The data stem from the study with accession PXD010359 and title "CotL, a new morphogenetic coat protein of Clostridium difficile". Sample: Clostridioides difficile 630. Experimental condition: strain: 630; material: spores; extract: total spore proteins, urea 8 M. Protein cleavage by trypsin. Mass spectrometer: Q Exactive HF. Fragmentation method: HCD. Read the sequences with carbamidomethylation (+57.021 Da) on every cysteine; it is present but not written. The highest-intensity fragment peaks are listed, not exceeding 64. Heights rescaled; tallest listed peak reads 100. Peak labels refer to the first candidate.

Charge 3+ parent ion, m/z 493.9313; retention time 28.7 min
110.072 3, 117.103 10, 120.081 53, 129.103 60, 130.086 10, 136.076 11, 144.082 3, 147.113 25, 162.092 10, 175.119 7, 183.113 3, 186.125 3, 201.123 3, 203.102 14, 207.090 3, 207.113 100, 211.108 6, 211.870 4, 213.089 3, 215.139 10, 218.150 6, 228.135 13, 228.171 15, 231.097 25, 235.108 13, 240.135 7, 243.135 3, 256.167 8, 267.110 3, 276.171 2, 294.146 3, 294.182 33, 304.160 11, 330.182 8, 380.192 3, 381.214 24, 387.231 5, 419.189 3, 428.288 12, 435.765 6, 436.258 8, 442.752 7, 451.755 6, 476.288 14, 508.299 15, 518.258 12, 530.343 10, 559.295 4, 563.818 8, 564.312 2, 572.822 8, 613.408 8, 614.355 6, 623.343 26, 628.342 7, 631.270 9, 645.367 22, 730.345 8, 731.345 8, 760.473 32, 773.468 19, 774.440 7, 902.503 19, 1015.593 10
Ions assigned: 147.113 [y1 +K]; 530.343 [y4 +NIR]; 645.367 [y5 +D]; 773.468 [y6 +K]; 387.231 [y6²⁺]; 902.503 [y7 +E]; 451.755 [y7²⁺]; 1015.593 [y8 +I]; 508.299 [y8²⁺]; 572.822 [y9²⁺ +E]; 623.343 [y10²⁺ +T]; 235.108 [b2 +SF]; 129.103 [y1-H2O]; 130.086 [y1-NH3]; 628.342 [y5-NH3]; 442.752 [y7-H2O²⁺]; 563.818 [y9-H2O²⁺]; 564.312 [y9-NH3²⁺]; 207.113 [a2]; 203.102 [internal-TE-CO]; 213.089 [internal-TE-H2O]; 215.139 [internal-EI-CO]; 228.135 [internal-NI]; 231.097 [internal-TE]; 243.135 [internal-EI]; 120.081 [Imm-F]
Hits:
* SFTEIEKDNIRK (almost certain)
Modified residues: none
Formula: C64H106N18O22
Calculated monoisotopic mass: 1478.7729 Da
Precursor error: -0.6 ppm
Species: Clostridioides difficile
Precursor neutral mass: 1478.772 Da
Residues whose order the peaks leave open: S1-F2, N9-R11